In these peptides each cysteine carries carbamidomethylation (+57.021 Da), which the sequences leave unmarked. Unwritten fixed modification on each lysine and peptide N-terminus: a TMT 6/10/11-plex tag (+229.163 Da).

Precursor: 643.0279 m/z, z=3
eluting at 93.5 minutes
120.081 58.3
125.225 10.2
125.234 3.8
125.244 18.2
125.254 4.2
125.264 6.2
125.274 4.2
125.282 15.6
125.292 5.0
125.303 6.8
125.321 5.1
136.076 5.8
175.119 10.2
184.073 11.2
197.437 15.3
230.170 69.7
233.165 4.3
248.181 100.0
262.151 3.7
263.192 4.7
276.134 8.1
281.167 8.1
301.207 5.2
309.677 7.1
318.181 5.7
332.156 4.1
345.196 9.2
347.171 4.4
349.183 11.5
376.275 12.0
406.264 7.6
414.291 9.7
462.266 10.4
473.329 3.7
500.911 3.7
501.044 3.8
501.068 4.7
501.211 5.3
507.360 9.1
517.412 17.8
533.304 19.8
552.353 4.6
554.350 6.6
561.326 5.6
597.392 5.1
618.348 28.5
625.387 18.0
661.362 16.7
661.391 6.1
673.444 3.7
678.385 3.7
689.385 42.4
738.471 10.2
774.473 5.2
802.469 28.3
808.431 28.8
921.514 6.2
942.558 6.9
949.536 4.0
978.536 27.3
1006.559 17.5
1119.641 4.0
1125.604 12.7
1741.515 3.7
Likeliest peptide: ALM[Oxidation]GALFGLFQALSSR, 0.99
Calculated monoisotopic mass: 1926.0600 Da
Cleavages seen: 15 of 15
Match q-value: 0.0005
Protein: Fatty acid amide hydrolase 2b (faah2b, A0A8C4YZX7)
Protein positions: 16-31
Organism: Gadus morhua
Observed mass: 1926.062 Da
Ion assignments:
120.081 58.3 imm F
125.225 10.2 ?
125.234 3.8 ?
125.244 18.2 ?
125.254 4.2 ?
125.264 6.2 ?
125.274 4.2 ?
125.282 15.6 ?
125.292 5.0 ?
125.303 6.8 ?
125.321 5.1 ?
136.076 5.8 ?
175.119 10.2 y1+
184.073 11.2 ?
197.437 15.3 ?
230.170 69.7 intact tag
233.165 4.3 ?
248.181 100.0 ?
262.151 3.7 y2+
263.192 4.7 ?
276.134 8.1 int. FQ
281.167 8.1 ?
301.207 5.2 b1+
309.677 7.1 ?
318.181 5.7 int. LFG
332.156 4.1 y3-NH3+
345.196 9.2 ?
347.171 4.4 int. FQA
349.183 11.5 y3+
376.275 12.0 ?
406.264 7.6 ?
414.291 9.7 b2+
462.266 10.4 y4+
473.329 3.7 ?
500.911 3.7 ?
501.044 3.8 ?
501.068 4.7 ?
501.211 5.3 ?
507.360 9.1 ?
517.412 17.8 ?
533.304 19.8 y5+
552.353 4.6 ?
554.350 6.6 b4-CH4SO+
561.326 5.6 b3+
597.392 5.1 ?
618.348 28.5 b4+
625.387 18.0 b5-CH4SO+
661.362 16.7 y6+
661.391 6.1 a5+
673.444 3.7 ?
678.385 3.7 ?
689.385 42.4 b5+
738.471 10.2 b6-CH4SO+
774.473 5.2 a6+
802.469 28.3 b6+
808.431 28.8 y7+
921.514 6.2 y8+
942.558 6.9 b8-CH4SO+
949.536 4.0 b7+
978.536 27.3 y9+
1006.559 17.5 b8+
1119.641 4.0 b9+
1125.604 12.7 y10+
1741.515 3.7 ?

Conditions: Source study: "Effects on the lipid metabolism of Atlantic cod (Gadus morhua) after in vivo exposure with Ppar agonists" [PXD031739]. The sample derives from Gadus morhua. The sample: material: liver. The digest was prepared with trypsin. The spectra come from Q Exactive, and fragmentation was by HCD.